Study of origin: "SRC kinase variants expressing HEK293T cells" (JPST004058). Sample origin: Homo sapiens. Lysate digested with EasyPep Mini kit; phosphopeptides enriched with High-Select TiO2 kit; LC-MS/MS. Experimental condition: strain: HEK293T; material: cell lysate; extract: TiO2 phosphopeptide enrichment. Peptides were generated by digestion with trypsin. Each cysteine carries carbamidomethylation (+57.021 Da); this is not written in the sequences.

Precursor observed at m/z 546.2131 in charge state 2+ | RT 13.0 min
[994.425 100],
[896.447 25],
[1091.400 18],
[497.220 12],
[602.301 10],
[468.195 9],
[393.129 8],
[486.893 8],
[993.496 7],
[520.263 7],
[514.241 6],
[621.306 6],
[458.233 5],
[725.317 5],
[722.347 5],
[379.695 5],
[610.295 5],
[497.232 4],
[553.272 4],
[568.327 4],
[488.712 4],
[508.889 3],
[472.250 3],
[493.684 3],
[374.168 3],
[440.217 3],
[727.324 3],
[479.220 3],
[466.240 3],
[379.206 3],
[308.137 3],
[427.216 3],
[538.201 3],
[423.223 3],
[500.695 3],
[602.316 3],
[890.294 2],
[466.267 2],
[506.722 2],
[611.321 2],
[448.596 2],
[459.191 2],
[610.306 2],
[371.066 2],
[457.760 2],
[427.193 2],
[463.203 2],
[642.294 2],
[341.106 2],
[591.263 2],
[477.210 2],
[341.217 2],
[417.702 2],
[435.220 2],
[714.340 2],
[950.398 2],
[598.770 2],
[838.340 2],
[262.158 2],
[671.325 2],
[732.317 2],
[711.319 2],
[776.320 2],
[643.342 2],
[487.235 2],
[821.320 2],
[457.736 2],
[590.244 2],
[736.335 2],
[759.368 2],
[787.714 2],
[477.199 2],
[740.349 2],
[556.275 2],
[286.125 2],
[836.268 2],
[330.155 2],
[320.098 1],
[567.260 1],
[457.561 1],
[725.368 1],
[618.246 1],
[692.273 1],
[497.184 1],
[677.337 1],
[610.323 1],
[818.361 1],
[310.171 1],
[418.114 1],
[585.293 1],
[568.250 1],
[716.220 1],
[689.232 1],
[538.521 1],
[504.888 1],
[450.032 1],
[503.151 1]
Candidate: AS(+79.97)QDGSGFSR (90%)
PTMs: phosphorylation on S2; Monoisotopic mass: 1090.4081 Da; Mass error: +3.3 ppm; Explained intensity: 8%; Cleavages seen: 5 of 9; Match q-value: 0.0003; Observed mass: 1090.412 Da; Order taken from the database: A1-S2, G7-R10
Fragment assignments:
mz,ion
466.240,y4
553.272,y5
610.295,y6
725.317,y7
427.193,y8^2
497.220,parent-H3PO4^2